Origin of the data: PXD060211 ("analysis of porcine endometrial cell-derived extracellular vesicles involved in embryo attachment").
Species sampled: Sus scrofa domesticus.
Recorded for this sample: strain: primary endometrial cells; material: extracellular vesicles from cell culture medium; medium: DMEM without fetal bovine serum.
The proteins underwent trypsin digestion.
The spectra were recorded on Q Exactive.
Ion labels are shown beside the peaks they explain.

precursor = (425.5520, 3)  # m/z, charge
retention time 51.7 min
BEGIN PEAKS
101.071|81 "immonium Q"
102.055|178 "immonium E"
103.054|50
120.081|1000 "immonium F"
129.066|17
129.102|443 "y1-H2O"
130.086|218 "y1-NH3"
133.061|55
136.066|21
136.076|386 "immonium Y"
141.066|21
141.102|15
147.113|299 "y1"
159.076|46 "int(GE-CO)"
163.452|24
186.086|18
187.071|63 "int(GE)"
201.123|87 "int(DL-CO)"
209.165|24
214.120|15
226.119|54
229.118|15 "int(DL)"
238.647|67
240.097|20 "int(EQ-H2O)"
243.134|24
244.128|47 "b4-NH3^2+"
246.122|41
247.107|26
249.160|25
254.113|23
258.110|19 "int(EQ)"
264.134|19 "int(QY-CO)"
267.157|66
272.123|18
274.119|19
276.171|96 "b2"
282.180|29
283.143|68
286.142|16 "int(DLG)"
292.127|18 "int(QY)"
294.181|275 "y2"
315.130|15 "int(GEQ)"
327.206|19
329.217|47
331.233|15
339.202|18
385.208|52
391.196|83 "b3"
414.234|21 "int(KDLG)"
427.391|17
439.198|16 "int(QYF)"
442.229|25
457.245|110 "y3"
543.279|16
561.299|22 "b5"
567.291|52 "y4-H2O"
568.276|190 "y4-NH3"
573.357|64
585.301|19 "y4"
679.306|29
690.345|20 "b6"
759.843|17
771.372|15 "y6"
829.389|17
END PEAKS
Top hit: FKDLGEQYFK
Match confidence: firm
PTMs: none
Molecular formula: C61H87N13O17
Monoisotopic mass: 1273.6343 Da